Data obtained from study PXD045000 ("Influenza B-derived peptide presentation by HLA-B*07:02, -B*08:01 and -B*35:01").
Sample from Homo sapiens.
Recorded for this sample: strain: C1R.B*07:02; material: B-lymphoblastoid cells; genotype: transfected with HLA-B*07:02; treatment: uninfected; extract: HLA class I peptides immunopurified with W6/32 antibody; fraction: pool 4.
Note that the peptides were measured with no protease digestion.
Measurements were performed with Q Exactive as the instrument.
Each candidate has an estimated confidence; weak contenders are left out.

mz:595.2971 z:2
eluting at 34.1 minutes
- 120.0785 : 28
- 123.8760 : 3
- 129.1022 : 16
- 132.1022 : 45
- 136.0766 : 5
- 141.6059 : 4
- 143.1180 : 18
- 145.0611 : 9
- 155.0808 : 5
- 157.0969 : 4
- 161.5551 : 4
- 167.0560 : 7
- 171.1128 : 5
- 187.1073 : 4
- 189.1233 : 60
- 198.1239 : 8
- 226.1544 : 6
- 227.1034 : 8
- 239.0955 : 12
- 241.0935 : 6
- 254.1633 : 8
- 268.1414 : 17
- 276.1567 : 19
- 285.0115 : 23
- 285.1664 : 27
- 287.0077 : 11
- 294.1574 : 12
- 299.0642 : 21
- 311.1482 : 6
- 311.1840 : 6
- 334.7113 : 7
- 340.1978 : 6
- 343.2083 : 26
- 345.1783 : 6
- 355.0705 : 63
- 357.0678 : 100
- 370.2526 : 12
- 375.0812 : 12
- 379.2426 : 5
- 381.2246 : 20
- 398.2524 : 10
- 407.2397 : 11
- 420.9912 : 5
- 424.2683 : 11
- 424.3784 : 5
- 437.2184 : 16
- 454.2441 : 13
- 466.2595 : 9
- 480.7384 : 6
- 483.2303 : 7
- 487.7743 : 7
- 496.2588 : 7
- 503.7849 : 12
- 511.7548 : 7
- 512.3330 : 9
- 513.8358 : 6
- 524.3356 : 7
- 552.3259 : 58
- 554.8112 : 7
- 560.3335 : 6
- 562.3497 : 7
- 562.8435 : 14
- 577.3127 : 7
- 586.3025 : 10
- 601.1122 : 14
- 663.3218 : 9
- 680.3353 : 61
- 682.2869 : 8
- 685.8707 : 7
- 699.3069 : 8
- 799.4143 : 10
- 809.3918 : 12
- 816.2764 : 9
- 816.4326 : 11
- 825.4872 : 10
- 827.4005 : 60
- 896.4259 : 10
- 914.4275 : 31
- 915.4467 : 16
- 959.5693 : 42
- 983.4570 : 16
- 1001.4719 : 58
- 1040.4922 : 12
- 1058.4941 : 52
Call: KPNNPEFSSGL
P(correct): 99%
Other contenders: none
Molecular formula: C52H80N14O18 | Bond coverage: 8 of 10 | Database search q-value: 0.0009 | Measured neutral mass: 1188.580 Da
Ions assigned: 132.1022 -> y1, 189.1233 -> y2, 276.1567 -> y3, 226.1544 -> b2, 340.1978 -> b3, 454.2441 -> b4, 680.3353 -> b6, 827.4005 -> b7, 914.4275 -> b8, 1001.4719 -> b9, 1058.4941 -> b10, 171.1128 -> y2-H2O, 345.1783 -> y4-H2O, 437.2184 -> b4-NH3, 663.3218 -> b6-NH3, 809.3918 -> b7-H2O, 896.4259 -> b8-H2O, 983.4570 -> b9-H2O, 1040.4922 -> b10-H2O, 799.4143 -> a7, 699.3069 -> int PNNPEF, 120.0785 -> imm. F